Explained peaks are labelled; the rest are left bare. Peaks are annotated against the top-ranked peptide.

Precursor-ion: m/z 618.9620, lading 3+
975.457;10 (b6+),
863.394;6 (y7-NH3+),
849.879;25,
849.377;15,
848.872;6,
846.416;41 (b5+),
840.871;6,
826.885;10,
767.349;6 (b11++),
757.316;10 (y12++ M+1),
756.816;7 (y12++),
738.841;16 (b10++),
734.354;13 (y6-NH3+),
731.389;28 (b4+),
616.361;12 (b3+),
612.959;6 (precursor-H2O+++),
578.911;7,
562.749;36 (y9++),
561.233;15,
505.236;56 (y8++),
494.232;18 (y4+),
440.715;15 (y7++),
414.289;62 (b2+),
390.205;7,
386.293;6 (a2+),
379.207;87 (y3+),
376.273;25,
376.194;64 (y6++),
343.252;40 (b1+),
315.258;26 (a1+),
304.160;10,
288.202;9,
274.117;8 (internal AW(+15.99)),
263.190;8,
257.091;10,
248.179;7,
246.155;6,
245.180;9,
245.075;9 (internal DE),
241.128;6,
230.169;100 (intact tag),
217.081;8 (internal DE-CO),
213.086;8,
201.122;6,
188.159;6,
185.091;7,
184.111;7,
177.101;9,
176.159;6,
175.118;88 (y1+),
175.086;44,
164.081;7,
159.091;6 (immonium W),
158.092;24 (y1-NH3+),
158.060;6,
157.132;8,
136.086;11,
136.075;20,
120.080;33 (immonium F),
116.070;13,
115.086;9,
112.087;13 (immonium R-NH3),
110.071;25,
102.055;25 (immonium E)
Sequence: (+229.16)-IAW(+15.99)DDEETRDGFR 0.90
Theoretical neutral mass: 1853.8747 Da; Share of listed intensity explained: 70%; From protein: Propionyl-CoA carboxylase alpha chain, mitochondrial (Pcca, Q91ZA3); Stretches of unproven order: T8-R9

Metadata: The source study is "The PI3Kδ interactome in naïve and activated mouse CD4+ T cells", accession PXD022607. Taxon: Mus musculus. Sample conditions: material: CD4+ T cell blasts; extract: streptavidin affinity purification; mixed: p110δ-AviTag vs control pull-down, unstimulated vs TCR-stimulated. Proteolysis: trypsin. MS/MS on Q Exactive Plus, fragmentation by HCD.